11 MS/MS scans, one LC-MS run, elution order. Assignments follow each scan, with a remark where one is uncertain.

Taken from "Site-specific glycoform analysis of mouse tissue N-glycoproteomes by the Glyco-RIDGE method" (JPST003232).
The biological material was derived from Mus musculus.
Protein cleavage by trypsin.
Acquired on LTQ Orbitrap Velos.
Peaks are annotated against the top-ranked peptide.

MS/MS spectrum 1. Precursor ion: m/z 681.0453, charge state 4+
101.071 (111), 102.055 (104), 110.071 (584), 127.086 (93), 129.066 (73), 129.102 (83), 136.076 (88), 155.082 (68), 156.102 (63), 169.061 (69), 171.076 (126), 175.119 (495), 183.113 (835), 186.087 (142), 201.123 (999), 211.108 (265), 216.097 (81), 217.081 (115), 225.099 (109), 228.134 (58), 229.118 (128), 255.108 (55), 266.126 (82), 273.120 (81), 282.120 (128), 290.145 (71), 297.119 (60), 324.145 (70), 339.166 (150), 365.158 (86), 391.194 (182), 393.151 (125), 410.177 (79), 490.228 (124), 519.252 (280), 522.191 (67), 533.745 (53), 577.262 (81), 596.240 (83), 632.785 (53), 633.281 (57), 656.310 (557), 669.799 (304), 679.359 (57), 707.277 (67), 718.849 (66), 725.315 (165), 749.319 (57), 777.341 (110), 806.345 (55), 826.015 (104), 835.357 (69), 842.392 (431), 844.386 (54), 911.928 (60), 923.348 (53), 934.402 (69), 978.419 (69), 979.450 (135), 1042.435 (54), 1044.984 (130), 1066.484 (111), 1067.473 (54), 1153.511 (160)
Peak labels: y1 (175.119) | y2 (290.145) | y3 (391.194) | y4 (519.252) | y5 (656.310) | y6 (842.392) | y7 (979.450) | y7^2+ (490.228) | y8 (1066.484) | y8^2+ (533.745) | y9 (1153.511) | y9^2+ (577.262) | y11^2+ (669.799) | y13^2+ (777.341) | y17^2+ (978.419) | y18^2+ (1042.435) | b2 (229.118) | y2-NH3 (273.120) | y12-NH3^2+ (725.315) | b2-H2O (211.108) | b3-H2O (339.166) | b7-NH3 (749.319) | b8-NH3 (806.345) | b9-H2O (934.402) | a1 (102.055) | a2 (201.123) | internal QG (186.087) | internal SQ (216.097) | internal TD (217.081) | internal SH (225.099) | internal VQ (228.134) | internal HQ (266.126) | internal GSH (282.120) | internal HW (324.145) | internal QGSH (410.177) | Q immonium (101.071) | H immonium (110.071)
Putative peptide: EVQGSHQGQ[+0.9840]TDSQGQSSHWHQTDR - 0.45 / EVQGSHQ[+0.9840]GQTDSQGQSSHWHQTDR - 0.30 / EVQGSHQGQTDSQ[+0.9840]GQSSHWHQTDR - 0.15
The peaks do not settle the modification site.
Taxon: Mus musculus

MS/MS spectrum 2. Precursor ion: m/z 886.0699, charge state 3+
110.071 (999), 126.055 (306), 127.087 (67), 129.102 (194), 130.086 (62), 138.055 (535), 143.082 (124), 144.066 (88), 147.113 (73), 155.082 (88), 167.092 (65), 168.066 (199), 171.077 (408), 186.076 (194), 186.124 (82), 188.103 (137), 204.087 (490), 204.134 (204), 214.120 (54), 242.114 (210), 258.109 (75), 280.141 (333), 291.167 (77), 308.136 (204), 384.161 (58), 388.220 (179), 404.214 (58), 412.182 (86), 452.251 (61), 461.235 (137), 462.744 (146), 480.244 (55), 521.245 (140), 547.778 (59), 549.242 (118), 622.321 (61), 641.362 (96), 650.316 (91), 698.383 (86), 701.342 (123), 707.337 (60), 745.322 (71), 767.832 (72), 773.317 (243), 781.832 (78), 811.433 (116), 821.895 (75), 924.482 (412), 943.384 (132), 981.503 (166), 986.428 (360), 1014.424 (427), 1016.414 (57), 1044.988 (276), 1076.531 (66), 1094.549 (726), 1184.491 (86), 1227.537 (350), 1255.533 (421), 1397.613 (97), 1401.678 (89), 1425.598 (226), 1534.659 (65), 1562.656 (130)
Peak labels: y1 (147.113) | y2 (204.134) | y3 (291.167) | y4 (388.220) | y7 (641.362) | y8 (698.383) | y9 (811.433) | y10 (924.482) | y10^2+ (462.744) | y11 (981.503) | y12 (1094.549) | y12^2+ (547.778) | y15 (1401.678) | y15^2+ (701.342) | y18^2+ (821.895) | b8 (773.317) | b10 (943.384) | b11 (1014.424) | b13 (1184.491) | b14 (1255.533) | b16 (1425.598) | b17 (1562.656) | b17^2+ (781.832) | y1-H2O (129.102) | y1-NH3 (130.086) | y2-H2O (186.124) | y5-H2O^2+ (214.120) | y12-H2O (1076.531) | a8 (745.322) | a11 (986.428) | a14 (1227.537) | a16 (1397.613) | a17 (1534.659) | internal GP-CO (127.087) | internal P[+15.9949]G-CO (143.082) | internal GP (155.082) | internal P[+15.9949]G (171.077) | internal P[+15.9949]GA (242.114) | internal GSP[+15.9949] (258.109) | internal P[+15.9949]GH (308.136) | internal P[+15.9949]GAP[+15.9949]G (412.182) | internal P[+15.9949]P[+15.9949]GPV (480.244) | internal P[+15.9949]GAP[+15.9949]GH (549.242) | H immonium (110.071)
Putative peptide: GDRGENGSP[+15.9949]GAP[+15.9949]GAP[+15.9949]GHP[+15.9949]GP[+15.9949]P[+15.9949]GPVGPSGK - 0.70

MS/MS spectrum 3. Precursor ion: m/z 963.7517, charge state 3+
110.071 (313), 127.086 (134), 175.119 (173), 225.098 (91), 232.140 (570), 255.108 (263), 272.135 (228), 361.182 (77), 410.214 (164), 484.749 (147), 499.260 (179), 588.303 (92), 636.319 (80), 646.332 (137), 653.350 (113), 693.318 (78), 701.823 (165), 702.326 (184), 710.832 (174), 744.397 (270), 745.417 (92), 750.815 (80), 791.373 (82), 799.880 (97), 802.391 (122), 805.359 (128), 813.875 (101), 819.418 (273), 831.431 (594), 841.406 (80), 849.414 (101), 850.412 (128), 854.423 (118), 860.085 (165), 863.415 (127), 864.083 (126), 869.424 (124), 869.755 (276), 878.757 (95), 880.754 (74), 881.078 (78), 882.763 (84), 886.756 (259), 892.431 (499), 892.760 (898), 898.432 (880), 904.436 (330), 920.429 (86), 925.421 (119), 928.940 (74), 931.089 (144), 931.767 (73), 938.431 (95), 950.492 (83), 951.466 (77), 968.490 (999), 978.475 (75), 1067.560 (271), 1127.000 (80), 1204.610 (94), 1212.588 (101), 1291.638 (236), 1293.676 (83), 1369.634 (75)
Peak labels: y1 (175.119) | y2 (232.140) | y3 (361.182) | y5 (588.303) | y7 (744.397) | y8 (831.431) | y9 (968.490) | y9^2+ (484.749) | y10 (1067.560) | y11 (1204.610) | y12 (1291.638) | y12^2+ (646.332) | b2 (272.135) | b5 (653.350) | y9-NH3 (951.466) | b2-NH3 (255.108) | b5-NH3 (636.319) | b7-H3PO4 (819.418) | b7-H3PO4^2+ (410.214) | b13-H3PO4^2+ (750.815) | precursor-H3PO4^3+ (931.089) | internal SH (225.098) | H immonium (110.071)
Putative peptide: DRPRQPS[+79.9663]PSQS[+79.9663]SDSHVHSGVQVEGR - 0.35 / DRPRQPS[+79.9663]PSQSS[+79.9663]DSHVHSGVQVEGR - 0.35 / DRPRQPS[+79.9663]PS[+79.9663]QSSDSHVHSGVQVEGR - 0.25
The peaks do not settle the modification site.
Taxon: Mus musculus

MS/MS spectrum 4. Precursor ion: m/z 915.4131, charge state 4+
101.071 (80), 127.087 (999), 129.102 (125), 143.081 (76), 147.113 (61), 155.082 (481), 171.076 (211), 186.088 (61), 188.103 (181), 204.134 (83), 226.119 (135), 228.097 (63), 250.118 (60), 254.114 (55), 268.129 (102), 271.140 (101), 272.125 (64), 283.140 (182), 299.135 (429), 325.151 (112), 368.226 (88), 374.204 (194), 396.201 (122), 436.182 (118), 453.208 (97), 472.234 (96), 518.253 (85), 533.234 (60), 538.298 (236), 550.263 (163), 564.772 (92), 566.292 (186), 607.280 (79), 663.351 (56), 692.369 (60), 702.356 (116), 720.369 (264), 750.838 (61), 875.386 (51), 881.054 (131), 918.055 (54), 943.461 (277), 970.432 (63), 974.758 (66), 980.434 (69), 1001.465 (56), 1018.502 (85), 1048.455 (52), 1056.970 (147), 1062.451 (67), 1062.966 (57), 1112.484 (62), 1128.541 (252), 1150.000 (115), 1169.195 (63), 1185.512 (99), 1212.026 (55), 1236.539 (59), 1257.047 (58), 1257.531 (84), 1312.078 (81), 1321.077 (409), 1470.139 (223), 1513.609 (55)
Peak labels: y1 (147.113) | y2 (204.134) | y4 (374.204) | y6 (518.253) | y10 (943.461) | y10^2+ (472.234) | y12 (1128.541) | y12^2+ (564.772) | y16^2+ (750.838) | y22^2+ (1056.970) | y24^2+ (1150.000) | y25^2+ (1185.512) | y28^2+ (1321.077) | y28^3+ (881.054) | y31^2+ (1470.139) | y31^3+ (980.434) | b2 (155.082) | b3 (268.129) | b4 (325.151) | b6 (550.263) | b7 (607.280) | b8 (720.369) | b11 (1018.502) | y1-H2O (129.102) | y22-NH3^2+ (1048.455) | y23-H2O^2+ (1112.484) | y28-H2O^2+ (1312.078) | b3-H2O (250.118) | b6-NH3 (533.234) | b8-H2O (702.356) | b11-NH3 (1001.465) | b27-H2O^2+ (1257.047) | b27-NH3^2+ (1257.531) | a2 (127.087) | a8 (692.369) | internal P[+15.9949]G-CO (143.081) | internal P[+15.9949]G (171.076) | internal QG (186.088) | internal PQ (226.119) | internal NP[+15.9949] (228.097) | internal P[+15.9949]GT-H2O (254.114) | internal P[+15.9949]GT (272.125) | internal GPQ (283.140) | internal P[+15.9949]GQ (299.135) | internal P[+15.9949]GPQG (453.208) | internal P[+15.9949]GPQGL (566.292) | Q immonium (101.071)
Putative peptide: GPP[+15.9949]GPQGLP[+15.9949]GQP[+15.9949]GTAGEP[+15.9949]GRDGNP[+15.9949]GSDGQPGRDGSP[+15.9949]GGK - 0.35

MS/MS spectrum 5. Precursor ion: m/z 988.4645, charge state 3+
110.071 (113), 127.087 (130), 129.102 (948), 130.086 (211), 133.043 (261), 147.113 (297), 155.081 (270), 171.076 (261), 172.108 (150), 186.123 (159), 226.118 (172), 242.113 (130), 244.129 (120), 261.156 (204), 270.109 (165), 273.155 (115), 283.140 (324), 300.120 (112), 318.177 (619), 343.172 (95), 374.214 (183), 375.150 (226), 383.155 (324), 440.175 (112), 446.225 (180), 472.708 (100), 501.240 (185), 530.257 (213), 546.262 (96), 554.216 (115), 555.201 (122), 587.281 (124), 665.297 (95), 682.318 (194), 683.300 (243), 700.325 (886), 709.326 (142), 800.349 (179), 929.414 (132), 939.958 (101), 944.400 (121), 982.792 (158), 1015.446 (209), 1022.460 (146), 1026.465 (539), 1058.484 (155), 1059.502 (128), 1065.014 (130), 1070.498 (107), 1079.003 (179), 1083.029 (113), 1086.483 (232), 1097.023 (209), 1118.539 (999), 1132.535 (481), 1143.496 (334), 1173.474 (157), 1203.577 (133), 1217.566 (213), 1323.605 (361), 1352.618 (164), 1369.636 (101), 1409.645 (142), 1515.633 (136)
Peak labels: y1 (147.113) | y2 (261.156) | y3 (318.177) | y5 (530.257) | y6 (587.281) | y7 (700.325) | y15 (1369.636) | b3 (343.172) | b5 (501.240) | b8 (800.349) | b10 (944.400) | b10^2+ (472.708) | b11 (1015.446) | b12 (1086.483) | b13 (1143.496) | b25^2+ (1097.023) | b26^2+ (1132.535) | b28^2+ (1217.566) | b30^2+ (1323.605) | y1-H2O (129.102) | y1-NH3 (130.086) | y2-NH3 (244.129) | y7-H2O (682.318) | y7-NH3 (683.300) | y15-NH3 (1352.618) | b24-H2O^2+ (1059.502) | a12 (1058.484) | precursor-NH3^3+ (982.792) | internal GP-CO (127.087) | internal GP (155.081) | internal P[+15.9949]G (171.076) | internal AGP (226.118) | internal GPS (242.113) | internal GPD (270.109) | internal P[+15.9949]GE (300.120) | internal P[+15.9949]GPD (383.155) | internal P[+15.9949]GPDG (440.175) | internal P[+15.9949]GPDGN (554.216)
Putative peptide: GERGTP[+15.9949]GESGAAGPSGPIGSRGPSGAP[+15.9949]GPDGNK - 0.40

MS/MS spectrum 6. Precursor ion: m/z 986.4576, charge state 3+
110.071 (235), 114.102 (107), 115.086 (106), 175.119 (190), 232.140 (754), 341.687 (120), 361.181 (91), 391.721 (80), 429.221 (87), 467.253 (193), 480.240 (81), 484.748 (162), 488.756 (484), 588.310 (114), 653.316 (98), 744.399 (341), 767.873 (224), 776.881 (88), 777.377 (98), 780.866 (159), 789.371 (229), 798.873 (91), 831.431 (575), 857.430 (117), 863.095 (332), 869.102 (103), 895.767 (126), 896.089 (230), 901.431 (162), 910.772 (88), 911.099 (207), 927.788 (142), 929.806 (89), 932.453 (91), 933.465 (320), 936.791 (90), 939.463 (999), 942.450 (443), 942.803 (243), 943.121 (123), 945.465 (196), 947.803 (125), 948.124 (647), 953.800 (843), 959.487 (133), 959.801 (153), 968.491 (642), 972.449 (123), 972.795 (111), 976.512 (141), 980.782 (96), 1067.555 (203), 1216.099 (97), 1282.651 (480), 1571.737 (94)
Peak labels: y1 (175.119) | y2 (232.140) | y3 (361.181) | y5 (588.310) | y7 (744.399) | y8 (831.431) | y9 (968.491) | y9^2+ (484.748) | y10 (1067.555) | y12 (1282.651) | y15 (1571.737) | y18^2+ (942.450) | b8-H3PO4 (976.512) | b8-H3PO4^2+ (488.756) | b14-H3PO4^2+ (789.371) | precursor-H3PO4^3+ (953.800) | precursor-NH3^3+ (980.782) | H immonium (110.071)
Putative peptide: RDRPRQ[+0.9840]PS[+79.9663]PSQSSDSQVHSGVQVEGR - 0.90
Calculated mass: 2956.3537 Da
Bond coverage: 11 of 25

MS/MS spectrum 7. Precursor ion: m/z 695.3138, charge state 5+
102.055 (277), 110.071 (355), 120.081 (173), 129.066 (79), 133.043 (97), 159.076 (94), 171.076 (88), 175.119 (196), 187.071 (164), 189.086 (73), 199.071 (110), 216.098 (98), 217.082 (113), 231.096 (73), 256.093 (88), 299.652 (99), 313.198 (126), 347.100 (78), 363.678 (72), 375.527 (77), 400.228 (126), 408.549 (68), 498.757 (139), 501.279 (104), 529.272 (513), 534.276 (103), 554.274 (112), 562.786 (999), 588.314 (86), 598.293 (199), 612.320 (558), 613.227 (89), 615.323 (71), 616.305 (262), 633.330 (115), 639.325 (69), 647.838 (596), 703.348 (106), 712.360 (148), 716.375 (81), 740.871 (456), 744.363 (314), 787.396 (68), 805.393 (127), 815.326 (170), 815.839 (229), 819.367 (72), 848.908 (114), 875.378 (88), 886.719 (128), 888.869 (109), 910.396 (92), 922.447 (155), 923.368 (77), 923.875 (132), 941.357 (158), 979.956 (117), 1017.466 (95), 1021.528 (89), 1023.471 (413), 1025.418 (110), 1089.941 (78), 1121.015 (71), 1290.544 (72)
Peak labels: y1 (175.119) | y7 (703.348) | y9^2+ (498.757) | y10^2+ (534.276) | y11^2+ (562.786) | y11^3+ (375.527) | y12^2+ (612.320) | y12^3+ (408.549) | y13^2+ (647.838) | y14^2+ (712.360) | y15^2+ (740.871) | y16^2+ (805.393) | y17^2+ (848.908) | y18^2+ (922.447) | y19^2+ (979.956) | y20^2+ (1023.471) | y24^3+ (819.367) | y26^3+ (886.719) | y27^3+ (910.396) | b3 (313.198) | b4 (400.228) | b5 (529.272) | b6 (616.305) | b7 (744.363) | b10 (1017.466) | b13 (1290.544) | b17^2+ (888.869) | b20^2+ (1025.418) | b21^2+ (1089.941) | y11-NH3^2+ (554.274) | y13-NH3^2+ (639.325) | b6-H2O (598.293) | b6-H2O^2+ (299.652) | b7-H2O^2+ (363.678) | b18-NH3^2+ (923.875) | a5 (501.279) | internal GA (129.066) | internal AS (159.076) | internal EG (187.071) | internal SE-CO (189.086) | internal SE-H2O (199.071) | internal SQ (216.098) | internal SE (217.082) | E immonium (102.055) | H immonium (110.071) | F immonium (120.081)
Putative peptide: RGVSESQASDSEGHSDFSEGQ[+0.9840]AVGAHRQSGAGQR - 0.99
Calculated mass: 3471.5384 Da
Bond coverage: 22 of 33
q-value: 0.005

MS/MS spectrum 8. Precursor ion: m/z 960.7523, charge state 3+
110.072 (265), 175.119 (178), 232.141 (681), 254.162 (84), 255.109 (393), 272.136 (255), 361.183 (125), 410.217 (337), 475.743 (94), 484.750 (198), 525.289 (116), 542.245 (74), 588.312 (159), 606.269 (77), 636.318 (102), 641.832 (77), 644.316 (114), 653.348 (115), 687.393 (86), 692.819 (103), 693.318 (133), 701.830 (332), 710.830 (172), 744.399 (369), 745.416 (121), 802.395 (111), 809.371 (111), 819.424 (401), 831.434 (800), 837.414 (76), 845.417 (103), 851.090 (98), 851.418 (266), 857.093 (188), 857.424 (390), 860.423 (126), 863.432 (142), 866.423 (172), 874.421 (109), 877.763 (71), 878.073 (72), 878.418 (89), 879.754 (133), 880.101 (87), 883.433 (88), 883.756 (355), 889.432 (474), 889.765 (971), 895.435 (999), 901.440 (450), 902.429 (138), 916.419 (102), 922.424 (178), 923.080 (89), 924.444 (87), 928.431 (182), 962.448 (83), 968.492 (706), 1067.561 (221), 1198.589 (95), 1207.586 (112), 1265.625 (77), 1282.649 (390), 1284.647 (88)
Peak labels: y1 (175.119) | y2 (232.141) | y3 (361.183) | y5 (588.312) | y7 (744.399) | y8 (831.434) | y9 (968.492) | y9^2+ (484.750) | y10 (1067.561) | y12 (1282.649) | y12^2+ (641.832) | b2 (272.136) | b4 (525.289) | b5 (653.348) | y9-H2O^2+ (475.743) | y12-NH3 (1265.625) | b2-NH3 (255.109) | b5-NH3 (636.318) | b7-H3PO4 (819.424) | b7-H3PO4^2+ (410.217) | b9-H3PO4^2+ (542.245) | b10-H3PO4^2+ (606.269) | internal RP (254.162) | H immonium (110.072)
Putative peptide: DRPRQPS[+79.9663]PS[+79.9663]QSSDSQVHSGVQVEGR - 0.90 / DRPRQPS[+79.9663]PSQS[+79.9663]SDSQVHSGVQVEGR - 0.05
The peaks do not settle the modification site.
Calculated mass: 2879.2349 Da
Bond coverage: 12 of 24

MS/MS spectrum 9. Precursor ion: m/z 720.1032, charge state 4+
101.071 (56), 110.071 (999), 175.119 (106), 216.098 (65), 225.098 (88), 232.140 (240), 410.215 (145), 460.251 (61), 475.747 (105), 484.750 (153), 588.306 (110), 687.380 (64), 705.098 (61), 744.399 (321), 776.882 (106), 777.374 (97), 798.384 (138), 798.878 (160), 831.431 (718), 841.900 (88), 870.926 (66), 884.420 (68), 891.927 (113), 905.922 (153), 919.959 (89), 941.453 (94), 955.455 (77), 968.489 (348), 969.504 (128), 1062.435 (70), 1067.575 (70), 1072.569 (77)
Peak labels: y1 (175.119) | y2 (232.140) | y4 (460.251) | y5 (588.306) | y6 (687.380) | y7 (744.399) | y8 (831.431) | y9 (968.489) | y9^2+ (484.750) | y10 (1067.575) | b14^2+ (798.384) | b15^2+ (841.900) | b16^2+ (905.922) | b17^2+ (955.455) | y9-H2O^2+ (475.747) | y15-H2O^2+ (777.374) | b9-H2O (1072.569) | internal SQ (216.098) | internal HS (225.098) | Q immonium (101.071) | H immonium (110.071)
Putative peptide: RDRPRQPSPSQ[+0.9840]SSDSQVHSGVQVEGR - 0.40 / RDRPRQ[+0.9840]PSPSQSSDSQVHSGVQVEGR - 0.40
The peaks do not settle the modification site.

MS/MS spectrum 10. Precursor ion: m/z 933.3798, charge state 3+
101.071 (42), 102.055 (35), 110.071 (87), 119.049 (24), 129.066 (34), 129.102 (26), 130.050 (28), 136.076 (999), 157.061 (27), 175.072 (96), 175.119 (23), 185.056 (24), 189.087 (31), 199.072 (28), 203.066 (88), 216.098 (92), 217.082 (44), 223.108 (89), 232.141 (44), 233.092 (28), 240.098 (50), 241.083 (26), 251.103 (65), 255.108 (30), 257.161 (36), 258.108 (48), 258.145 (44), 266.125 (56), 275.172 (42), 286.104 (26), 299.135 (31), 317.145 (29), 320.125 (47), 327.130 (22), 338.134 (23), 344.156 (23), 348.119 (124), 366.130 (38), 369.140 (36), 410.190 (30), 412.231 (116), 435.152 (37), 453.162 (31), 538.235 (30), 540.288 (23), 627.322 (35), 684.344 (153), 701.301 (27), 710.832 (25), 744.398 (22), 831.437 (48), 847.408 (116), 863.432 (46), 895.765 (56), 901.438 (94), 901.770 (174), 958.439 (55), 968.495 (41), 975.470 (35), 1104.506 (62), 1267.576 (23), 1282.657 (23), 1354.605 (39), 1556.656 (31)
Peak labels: y2 (275.172) | y3 (412.231) | y4 (540.288) | y5 (627.322) | y6 (684.344) | y7 (847.408) | y8 (975.470) | y9 (1104.506) | y10 (1267.576) | y11 (1354.605) | y13 (1556.656) | b2 (203.066) | b3 (366.130) | b4 (453.162) | y1-H2O (129.102) | y2-H2O (257.161) | y2-NH3 (258.145) | y8-NH3 (958.439) | b2-H2O (185.056) | b3-H2O (348.119) | b4-H2O (435.152) | a2 (175.072) | a3 (338.134) | internal TS (189.087) | internal SQ[+0.9840]-H2O (199.072) | internal SQ (216.098) | internal SQ[+0.9840] (217.082) | internal SY-CO (223.108) | internal SY-H2O (233.092) | internal SY (251.103) | internal Q[+0.9840]Q (258.108) | internal QH (266.125) | internal SQT-H2O (299.135) | internal SQT (317.145) | Q immonium (101.071) | E immonium (102.055) | H immonium (110.071) | Y immonium (136.076)
Putative peptide: DSYSSQTSQ[+0.9840]QESDSYEQYGSQHQK - 0.30 / DSYSSQTSQQ[+0.9840]ESDSYEQYGSQHQK - 0.30 / DSYSSQ[+0.9840]TSQQESDSYEQYGSQHQK - 0.25
Taxon: Mus musculus

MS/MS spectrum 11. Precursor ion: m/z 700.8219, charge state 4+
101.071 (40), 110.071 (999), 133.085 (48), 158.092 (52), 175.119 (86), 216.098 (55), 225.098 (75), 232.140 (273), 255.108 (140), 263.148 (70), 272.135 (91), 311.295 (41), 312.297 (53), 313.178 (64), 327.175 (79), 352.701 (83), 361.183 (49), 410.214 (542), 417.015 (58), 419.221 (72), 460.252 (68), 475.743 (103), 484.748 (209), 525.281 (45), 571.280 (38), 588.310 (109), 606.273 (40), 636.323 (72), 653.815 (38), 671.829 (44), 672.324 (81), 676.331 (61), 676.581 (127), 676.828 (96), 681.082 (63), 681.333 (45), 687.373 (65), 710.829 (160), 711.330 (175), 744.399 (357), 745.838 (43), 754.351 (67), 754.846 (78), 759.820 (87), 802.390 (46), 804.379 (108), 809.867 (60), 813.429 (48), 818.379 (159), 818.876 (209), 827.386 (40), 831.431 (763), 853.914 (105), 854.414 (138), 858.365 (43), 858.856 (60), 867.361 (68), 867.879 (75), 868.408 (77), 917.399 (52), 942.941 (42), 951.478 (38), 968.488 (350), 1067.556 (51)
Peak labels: y1 (175.119) | y2 (232.140) | y3 (361.183) | y4 (460.252) | y5 (588.310) | y6 (687.373) | y7 (744.399) | y8 (831.431) | y9 (968.488) | y9^2+ (484.748) | y10 (1067.556) | b2 (272.135) | b4^2+ (263.148) | b5^2+ (327.175) | b7 (917.399) | b13^2+ (759.820) | b15^2+ (867.361) | y1-NH3 (158.092) | y5-NH3 (571.280) | y9-H2O^2+ (475.743) | b2-NH3 (255.108) | b5-NH3 (636.323) | b7-H3PO4^2+ (410.214) | b10-H2O^2+ (606.273) | b13-H3PO4^2+ (710.829) | b14-H3PO4^2+ (754.351) | b15-H3PO4^2+ (818.379) | b15-H2O^2+ (858.365) | b15-NH3^2+ (858.856) | precursor-H3PO4^4+ (676.331) | internal SQ (216.098) | internal HS (225.098) | Q immonium (101.071) | H immonium (110.071) | precursor-H3PO4^4+ isotope (676.581) | precursor-H3PO4^4+ 2nd isotope (676.828) | b13-H3PO4^2+ isotope (711.330) | b14-H3PO4^2+ isotope (754.846) | b15-H3PO4^2+ isotope (818.876)
Putative peptide: DRPRQPS[+79.9663]PSQSSDSQVHSGVQVEGR - 0.75 / DRPRQPSPSQS[+79.9663]SDSQVHSGVQVEGR - 0.10 / DRPRQPSPS[+79.9663]QSSDSQVHSGVQVEGR - 0.05 / DRPRQPSPSQSS[+79.9663]DSQVHSGVQVEGR - 0.05
The peaks do not settle the modification site.